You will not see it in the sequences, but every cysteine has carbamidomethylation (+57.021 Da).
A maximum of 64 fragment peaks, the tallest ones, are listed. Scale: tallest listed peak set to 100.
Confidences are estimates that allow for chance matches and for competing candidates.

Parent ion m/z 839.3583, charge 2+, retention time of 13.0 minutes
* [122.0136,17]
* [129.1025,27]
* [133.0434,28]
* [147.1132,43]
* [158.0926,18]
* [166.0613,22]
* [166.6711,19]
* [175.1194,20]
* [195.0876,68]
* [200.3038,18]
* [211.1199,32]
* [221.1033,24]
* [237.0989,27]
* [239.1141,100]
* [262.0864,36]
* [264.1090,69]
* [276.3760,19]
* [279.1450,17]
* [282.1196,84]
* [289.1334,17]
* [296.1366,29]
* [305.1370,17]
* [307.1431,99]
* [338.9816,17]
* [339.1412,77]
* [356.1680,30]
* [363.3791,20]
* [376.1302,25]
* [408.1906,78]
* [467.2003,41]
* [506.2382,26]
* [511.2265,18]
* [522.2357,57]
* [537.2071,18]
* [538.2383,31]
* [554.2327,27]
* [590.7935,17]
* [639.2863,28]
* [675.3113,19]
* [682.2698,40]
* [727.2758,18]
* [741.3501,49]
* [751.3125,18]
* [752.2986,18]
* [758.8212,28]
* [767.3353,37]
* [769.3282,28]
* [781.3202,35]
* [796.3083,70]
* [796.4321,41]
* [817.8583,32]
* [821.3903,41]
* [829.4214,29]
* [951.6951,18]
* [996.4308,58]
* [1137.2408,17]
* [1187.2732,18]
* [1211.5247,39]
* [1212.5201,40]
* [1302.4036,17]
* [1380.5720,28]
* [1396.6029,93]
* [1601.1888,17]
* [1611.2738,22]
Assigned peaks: 129.1025 (y1-H2O) | 133.0434 (immonium C(cam)) | 147.1132 (y1) | 195.0876 (HG internal) | 262.0864 (TC internal) | 264.1090 (b2-H2O) | 282.1196 (b2) | 289.1334 (y2-H2O) | 307.1431 (y2) | 339.1412 (b3) | 376.1302 (CNT internal) | 408.1906 (y3) | 467.2003 (b4) | 522.2357 (y4) | 537.2071 (b5-NH3) | 554.2327 (b5) | 682.2698 (y5) | 751.3125 (b7-H2O) | 752.2986 (b7-NH3) | 758.8212 (y13-NH3++) | 767.3353 (y13++) | 769.3282 (b7) | 796.3083 (y6) | 1211.5247 (y10) | 1212.5201 (y10 iso1) | 1396.6029 (y12)
Candidate sequences:
#1 [Carbamyl]-THGQSQSINCNTCK, probability 0.99
Formula: C63H104N24O26S2 | Calculated monoisotopic mass: 1676.6995 Da | Intensity explained: 54% | Neutral mass: 1676.702 Da | Order not fixed by the main ion series: Q6-S7

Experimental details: Sampled organism(s): Homo sapiens. Sample details: clinical group: histologically normal; time: adult; material: CD4+ T cells; extract: basic reversed-phase peptide fractionation; method: basic reversed-phase fractionation, LTQ Orbitrap Elite; fraction: 05. Cleaved with trypsin. Spectra were acquired by HCD fragmentation.